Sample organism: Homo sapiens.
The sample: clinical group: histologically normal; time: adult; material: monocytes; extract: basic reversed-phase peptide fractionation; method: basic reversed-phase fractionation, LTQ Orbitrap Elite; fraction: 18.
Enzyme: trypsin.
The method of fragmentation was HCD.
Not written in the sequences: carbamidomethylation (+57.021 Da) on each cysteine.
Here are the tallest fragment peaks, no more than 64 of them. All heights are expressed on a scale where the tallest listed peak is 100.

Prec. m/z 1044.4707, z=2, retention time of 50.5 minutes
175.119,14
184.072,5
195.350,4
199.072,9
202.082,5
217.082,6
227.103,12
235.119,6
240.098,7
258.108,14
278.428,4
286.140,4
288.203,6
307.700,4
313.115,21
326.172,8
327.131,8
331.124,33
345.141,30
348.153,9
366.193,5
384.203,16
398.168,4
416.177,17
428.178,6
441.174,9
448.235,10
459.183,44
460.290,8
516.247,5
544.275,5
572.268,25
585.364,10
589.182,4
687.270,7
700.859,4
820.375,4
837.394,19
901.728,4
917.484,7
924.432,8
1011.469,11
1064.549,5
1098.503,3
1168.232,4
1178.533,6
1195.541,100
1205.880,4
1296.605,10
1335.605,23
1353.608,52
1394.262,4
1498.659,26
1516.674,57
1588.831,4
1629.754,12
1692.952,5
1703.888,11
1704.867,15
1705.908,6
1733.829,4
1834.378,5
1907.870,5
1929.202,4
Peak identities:
175.119,y1
184.072,b2-H2O
199.072,int. SE-H2O
202.082,b2
217.082,int. SE
240.098,int. EQ-H2O
258.108,int. EQ
286.140,int. TPS
288.203,y2
313.115,b3-H2O
327.131,int. SEQ-H2O
331.124,b3
345.141,int. SEQ
348.153,int. SPY
441.174,b4-H2O
448.235,y3
459.183,b4
544.275,a5
572.268,b5
820.375,y6-NH3
837.394,y6
924.432,y7
1011.469,y8
1098.503,y9
1178.533,y10-NH3
1195.541,y10
1296.605,y11
1335.605,y12-H2O
1353.608,y12
1498.659,y13-H2O
1516.674,y13
1629.754,y14
Matches: {"(carb)-ASEQIYGTPSSSPYECLR": "99%"}
Modifications: carbamylation on the N-terminus | Molecular formula: C88H134N24O33S | Monoisotopic mass: 2086.9266 Da | From protein: Dynactin subunit 1 (DCTN1, Q14203) | Order taken from the database: A1-S2, P13-E15